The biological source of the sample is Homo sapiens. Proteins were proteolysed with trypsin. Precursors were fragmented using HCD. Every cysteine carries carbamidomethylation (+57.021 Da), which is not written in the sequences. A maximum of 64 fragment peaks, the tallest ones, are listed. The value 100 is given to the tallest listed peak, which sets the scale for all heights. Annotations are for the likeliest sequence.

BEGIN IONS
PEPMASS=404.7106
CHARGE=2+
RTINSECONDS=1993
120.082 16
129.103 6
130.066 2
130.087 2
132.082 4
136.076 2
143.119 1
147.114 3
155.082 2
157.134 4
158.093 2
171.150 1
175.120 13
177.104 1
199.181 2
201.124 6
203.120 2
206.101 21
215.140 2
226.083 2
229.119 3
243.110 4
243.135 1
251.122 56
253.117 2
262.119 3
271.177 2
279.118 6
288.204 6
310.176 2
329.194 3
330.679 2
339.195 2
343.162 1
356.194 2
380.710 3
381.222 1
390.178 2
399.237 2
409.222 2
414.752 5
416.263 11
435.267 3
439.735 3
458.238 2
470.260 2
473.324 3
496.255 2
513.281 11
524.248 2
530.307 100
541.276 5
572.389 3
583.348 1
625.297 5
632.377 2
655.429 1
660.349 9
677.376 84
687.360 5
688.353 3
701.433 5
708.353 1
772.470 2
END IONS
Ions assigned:
175.120  y1 +R
288.204  y2 +L
416.263  y3 +Q
530.307  y4 +N
677.376  y5 +F
339.195  y5²⁺
279.118  b2 +MF
158.093  y1-NH3
271.177  y2-NH3
399.237  y3-NH3
513.281  y4-NH3
660.349  y5-NH3
330.679  y5-NH3²⁺
251.122  a2
243.110  internal NQ
262.119  internal FN
356.194  internal NQL
390.178  internal FNQ
120.082  immonium F
First choice: MFNQLR
Estimated confidence: 99%
Modifications: none; Calculated monoisotopic mass: 807.4061 Da; Precursor mass error: +0.6 ppm; Intensity explained: 71%; Protein: Intermediate filament family orphan 2 (IFFO2, Q5TF58)